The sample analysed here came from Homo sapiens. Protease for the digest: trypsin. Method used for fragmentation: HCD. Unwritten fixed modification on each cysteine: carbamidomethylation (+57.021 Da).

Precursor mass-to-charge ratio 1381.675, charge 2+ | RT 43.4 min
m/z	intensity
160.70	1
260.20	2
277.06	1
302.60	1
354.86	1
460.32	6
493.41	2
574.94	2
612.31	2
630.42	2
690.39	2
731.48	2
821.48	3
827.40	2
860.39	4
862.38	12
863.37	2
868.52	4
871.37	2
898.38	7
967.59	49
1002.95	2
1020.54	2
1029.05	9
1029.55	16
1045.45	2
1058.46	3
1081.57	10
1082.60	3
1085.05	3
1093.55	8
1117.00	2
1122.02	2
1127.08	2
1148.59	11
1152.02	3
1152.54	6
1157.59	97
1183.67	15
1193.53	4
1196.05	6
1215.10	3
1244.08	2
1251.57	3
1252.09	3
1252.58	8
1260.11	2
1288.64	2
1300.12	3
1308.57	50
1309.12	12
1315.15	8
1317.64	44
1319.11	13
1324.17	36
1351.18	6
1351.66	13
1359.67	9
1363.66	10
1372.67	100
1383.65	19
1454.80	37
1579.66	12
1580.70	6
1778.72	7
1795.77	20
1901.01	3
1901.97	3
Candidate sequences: {"DAFDAGERPSFDRDTDVHTVASLLK": "confident, 99%"}
Explained intensity: 72%
Bond coverage: 17 of 24
Species: Homo sapiens
Precursor neutral mass: 2761.335 Da
Order not shown by the fragments: A5-G6, P9-F11, R13-D14, V20-A21, S22-L23, L24-K25
Assignments: 260.20 = y2; 460.32 = y4; 630.42 = y6; 731.48 = y7; 862.38 = b8; 868.52 = y8; 898.38 = b16^2; 967.59 = y9; 1020.54 = y18-17^2; 1029.05 = y18^2; 1029.55 = y18^2+i; 1058.46 = b19-17^2; 1082.60 = y10; 1085.05 = y19-17^2; 1093.55 = y19^2; 1148.59 = y21-18^2; 1152.02 = b21^2; 1157.59 = y21^2; 1183.67 = y11; 1193.53 = b11; 1215.10 = y22^2; 1252.09 = b23^2; 1288.64 = y23^2; 1300.12 = b24-17^2; 1308.57 = b12; 1315.15 = y24-18^2; 1324.17 = y24^2; 1372.67 = p-18^2; 1454.80 = y13; 1579.66 = b14; 1778.72 = b16-17; 1795.77 = b16; 1901.01 = y17